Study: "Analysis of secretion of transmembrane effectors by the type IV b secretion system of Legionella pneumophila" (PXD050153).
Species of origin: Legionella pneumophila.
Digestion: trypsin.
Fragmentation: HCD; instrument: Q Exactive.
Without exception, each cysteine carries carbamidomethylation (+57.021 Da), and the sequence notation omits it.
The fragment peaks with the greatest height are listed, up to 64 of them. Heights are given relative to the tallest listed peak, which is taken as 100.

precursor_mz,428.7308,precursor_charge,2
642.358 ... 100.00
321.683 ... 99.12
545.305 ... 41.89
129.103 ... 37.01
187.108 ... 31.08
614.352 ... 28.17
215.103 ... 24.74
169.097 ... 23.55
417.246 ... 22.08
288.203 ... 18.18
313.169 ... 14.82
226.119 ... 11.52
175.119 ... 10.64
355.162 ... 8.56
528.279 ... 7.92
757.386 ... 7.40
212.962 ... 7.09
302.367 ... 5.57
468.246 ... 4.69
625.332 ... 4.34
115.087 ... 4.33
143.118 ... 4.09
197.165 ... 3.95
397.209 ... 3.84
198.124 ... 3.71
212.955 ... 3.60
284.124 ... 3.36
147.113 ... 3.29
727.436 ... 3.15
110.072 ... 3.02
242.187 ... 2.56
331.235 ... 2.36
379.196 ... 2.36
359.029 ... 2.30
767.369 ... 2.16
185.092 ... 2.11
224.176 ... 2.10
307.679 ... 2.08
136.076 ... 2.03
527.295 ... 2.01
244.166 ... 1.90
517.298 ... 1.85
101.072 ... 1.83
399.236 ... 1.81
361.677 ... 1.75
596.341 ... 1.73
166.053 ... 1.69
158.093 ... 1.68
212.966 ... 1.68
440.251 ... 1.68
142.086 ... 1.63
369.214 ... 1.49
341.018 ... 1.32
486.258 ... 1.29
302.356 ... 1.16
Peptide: VDPQEIR
Est. probability: 0.99
Runners-up: n/a
Chemical formula: C36H61N11O13
Monoisotopic mass: 855.4450 Da
Intensity explained: 71%
Bond coverage: 6 of 6
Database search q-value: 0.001
From protein: Type 4 apparatus protein DotY (dotY, Q5ZYR7)
Residues: 166-172
Species: Legionella pneumophila
Neutral mass: 855.447 Da
Order not shown by the fragments: none
Assignments: 101.07 imm(Q), 158.09 y1-NH3, 175.12 y1, 187.11 a2, 198.12 internal-PQ-CO, 215.10 b2, 226.12 internal-PQ, 288.20 y2, 313.17 y5-NH3++, 321.68 y5++, 355.16 internal-PQE, 379.20 y6++, 399.24 y3-H2O, 417.25 y3, 468.25 internal-PQEI, 527.30 y4-H2O, 528.28 y4-NH3, 545.31 y4, 625.33 y5-NH3, 642.36 y5, 757.39 y6
Probably mixed in: KLPGELAK (2+, m/z 428.27): 147.11 y1, 242.19 b2, 331.24 y3, 517.30 y5, 614.35 y6, 727.44 y7